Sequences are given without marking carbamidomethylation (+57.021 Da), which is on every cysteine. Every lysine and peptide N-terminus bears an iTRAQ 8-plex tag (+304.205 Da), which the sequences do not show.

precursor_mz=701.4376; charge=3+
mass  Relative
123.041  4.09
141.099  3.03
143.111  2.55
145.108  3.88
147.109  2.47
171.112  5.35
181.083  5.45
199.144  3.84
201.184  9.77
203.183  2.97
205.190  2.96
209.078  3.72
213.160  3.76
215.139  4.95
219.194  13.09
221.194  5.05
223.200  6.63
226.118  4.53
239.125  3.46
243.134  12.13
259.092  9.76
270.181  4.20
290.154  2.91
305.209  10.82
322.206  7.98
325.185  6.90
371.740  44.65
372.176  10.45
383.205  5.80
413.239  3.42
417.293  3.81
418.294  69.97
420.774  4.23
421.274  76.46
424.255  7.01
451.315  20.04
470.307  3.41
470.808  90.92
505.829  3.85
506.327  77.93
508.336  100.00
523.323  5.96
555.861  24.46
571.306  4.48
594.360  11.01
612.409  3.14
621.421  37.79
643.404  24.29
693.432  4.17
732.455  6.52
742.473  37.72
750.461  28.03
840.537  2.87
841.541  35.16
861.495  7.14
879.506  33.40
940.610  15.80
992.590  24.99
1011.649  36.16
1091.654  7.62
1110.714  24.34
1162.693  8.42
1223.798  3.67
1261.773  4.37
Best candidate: IPQVVVAVLEELGK, confident
Modifications: only the fixed ones; Mass error: -3.0 ppm; Backbone bonds with an ion: 12 of 13; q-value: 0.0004; Taxon: Phaeodactylum tricornutum
Fragment matches:
mz,ion
451.32,y1 +K
508.34,y2 +G
621.42,y3 +L
750.46,y4 +E
879.51,y5 +E
992.59,y6 +L
1091.65,y7 +V
1162.69,y8 +A
1261.77,y9 +V
418.29,b1 +I
643.40,b3 +PQ
742.47,b4 +V
841.54,b5 +V
940.61,b6 +V
1011.65,b7 +A
1110.71,b8 +V
1223.80,b9 +L
732.46,y4-H2O
861.50,y5-H2O
171.11,internal VA
199.14,internal VV
213.16,internal VL
215.14,internal LE-CO
226.12,internal PQ
243.13,internal LE
259.09,internal EE
270.18,internal VVA
325.19,internal PQV
372.18,internal LEE
413.24,internal AVLE
424.26,internal PQVV
523.32,internal PQVVV
594.36,internal PQVVVA
305.21,intact tag

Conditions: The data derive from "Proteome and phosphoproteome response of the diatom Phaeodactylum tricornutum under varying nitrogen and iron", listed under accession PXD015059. Organism: Phaeodactylum tricornutum. The digest was prepared with trypsin. The peptides were measured on LTQ Orbitrap Velos.